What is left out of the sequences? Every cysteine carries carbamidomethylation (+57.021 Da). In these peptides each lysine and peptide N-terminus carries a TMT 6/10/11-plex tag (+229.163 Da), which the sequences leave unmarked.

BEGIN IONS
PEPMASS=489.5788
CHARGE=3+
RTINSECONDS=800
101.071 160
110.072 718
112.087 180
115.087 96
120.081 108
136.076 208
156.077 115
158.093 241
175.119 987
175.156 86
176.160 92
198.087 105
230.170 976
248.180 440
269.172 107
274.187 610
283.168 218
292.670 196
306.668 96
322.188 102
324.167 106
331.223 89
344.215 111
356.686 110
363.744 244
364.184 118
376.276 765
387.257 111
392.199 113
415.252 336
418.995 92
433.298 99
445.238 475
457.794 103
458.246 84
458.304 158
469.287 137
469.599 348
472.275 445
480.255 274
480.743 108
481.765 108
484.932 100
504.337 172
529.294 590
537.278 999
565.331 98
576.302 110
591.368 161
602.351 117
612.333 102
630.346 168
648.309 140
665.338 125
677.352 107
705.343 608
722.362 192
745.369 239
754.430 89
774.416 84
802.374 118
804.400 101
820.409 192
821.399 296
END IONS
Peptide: GGAGGTDGQGGTFR [very high, 99%]
Theoretical neutral mass: 1465.7113 Da | Matched intensity: 49% | Cleavages seen: 11 of 13 | Taxon: Rattus norvegicus | Observed mass: 1465.715 Da | Stretches of unproven order: G1-G2, G11-T12
Peaks accounted for: 175.119 y1, 322.188 y2, 480.255 y4, 537.278 y5, 665.338 y6, 722.362 y7, 344.215 b2, 415.252 b3, 472.275 b4, 529.294 b5, 630.346 b6, 745.369 b7, 158.093 y1-NH3, 648.309 y6-NH3, 324.167 y6-H2O²⁺, 705.343 y7-NH3, 612.333 b6-H2O, 387.257 a3, 602.351 a6, 101.071 Q immonium, 112.087 R-NH3 immonium, 120.081 F immonium, 230.170 tag ion

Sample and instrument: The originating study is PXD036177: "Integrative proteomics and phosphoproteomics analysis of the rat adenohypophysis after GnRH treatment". Sample: Rattus norvegicus. Experimental condition: material: adenohypophysis; multiplexed conditions: negative control and GnRH (gonadorelin) treated. Proteins were proteolysed with trypsin. Which instrument and fragmentation? Q Exactive HF and HCD.